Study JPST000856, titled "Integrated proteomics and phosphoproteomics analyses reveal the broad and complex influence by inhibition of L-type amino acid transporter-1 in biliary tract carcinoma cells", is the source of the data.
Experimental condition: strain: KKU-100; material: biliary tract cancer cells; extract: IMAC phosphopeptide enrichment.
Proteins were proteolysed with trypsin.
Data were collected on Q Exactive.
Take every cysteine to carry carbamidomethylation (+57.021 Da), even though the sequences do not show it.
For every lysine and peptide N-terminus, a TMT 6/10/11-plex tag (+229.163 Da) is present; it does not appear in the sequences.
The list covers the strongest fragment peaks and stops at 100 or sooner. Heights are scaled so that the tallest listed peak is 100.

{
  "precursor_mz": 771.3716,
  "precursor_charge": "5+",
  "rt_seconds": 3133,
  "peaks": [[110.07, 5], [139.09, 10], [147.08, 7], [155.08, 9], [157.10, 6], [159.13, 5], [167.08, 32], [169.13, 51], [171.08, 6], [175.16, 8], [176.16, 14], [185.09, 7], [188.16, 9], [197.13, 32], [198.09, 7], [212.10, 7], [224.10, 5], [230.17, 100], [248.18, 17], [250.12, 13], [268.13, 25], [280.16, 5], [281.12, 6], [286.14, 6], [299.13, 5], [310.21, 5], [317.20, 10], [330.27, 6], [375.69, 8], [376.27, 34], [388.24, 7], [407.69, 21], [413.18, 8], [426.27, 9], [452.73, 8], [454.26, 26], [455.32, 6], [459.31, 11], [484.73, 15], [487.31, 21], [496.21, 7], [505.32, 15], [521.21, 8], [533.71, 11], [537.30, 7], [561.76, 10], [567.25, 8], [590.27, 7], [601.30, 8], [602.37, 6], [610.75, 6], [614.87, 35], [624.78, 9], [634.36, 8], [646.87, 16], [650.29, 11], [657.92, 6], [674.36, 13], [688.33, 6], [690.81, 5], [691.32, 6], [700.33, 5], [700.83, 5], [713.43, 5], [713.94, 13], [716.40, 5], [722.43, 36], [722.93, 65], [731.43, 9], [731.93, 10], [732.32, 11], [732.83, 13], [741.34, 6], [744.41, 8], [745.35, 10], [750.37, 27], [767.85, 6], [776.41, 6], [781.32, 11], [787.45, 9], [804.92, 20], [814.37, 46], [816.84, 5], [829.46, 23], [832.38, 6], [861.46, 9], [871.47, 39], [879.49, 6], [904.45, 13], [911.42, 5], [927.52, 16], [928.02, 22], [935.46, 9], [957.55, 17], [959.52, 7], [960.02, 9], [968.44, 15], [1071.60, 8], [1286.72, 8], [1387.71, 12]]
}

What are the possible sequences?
{"SHM(+15.99)SGS(+79.97)PGPGGSNTAPSTPVIGGSDKPGM(+15.99)EEK": "firm"}

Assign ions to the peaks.
tag ion	230.17
b6-H3PO4	814.37
y6-CH4SO	871.47
y7-CH4SO^2+	614.87
y1	376.27
b2	454.26
int(PST-H2O)	268.13
y12-CH4SO^2+	829.46
y14-CH4SO^2+ isotope	928.02
b6-H3PO4^2+	407.69
y2-H2O	487.31
y11^2+	804.92
y7^2+	646.87
y14-CH4SO^2+	927.52
b8-H3PO4^2+	484.73
b8-H3PO4	968.44
y2	505.32
b14-H2O^2+	781.32
b8^2+	533.71
b10-H3PO4^2+	561.76
b1	317.20
b5	745.35
y12^2+	861.46
y6	935.46
a2	426.27
y14^2+ isotope	960.02
b3	601.30
y3	634.36
y10-CH4SO^2+	744.41
int(PGGSN)	413.18
b11-H3PO4^2+	590.27
b3-CH4SO	537.30
y14^2+	959.52
int(GPG)	212.10
b10^2+	610.75
b4	688.33
b13-H3PO4^2+ isotope	691.32
y10^2+	776.41
b14-H3PO4^2+	741.34
int(PST)	286.14
b7-H3PO4	911.42
b13-H3PO4^2+	690.81
int(PVI)	310.21
Imm-H	110.07
b15-H2O^2+	816.84
int(PGGS)	299.13

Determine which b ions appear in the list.
b1, b2, b3, b4, b5, b8 and b10.

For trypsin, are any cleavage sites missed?
No missed cleavages.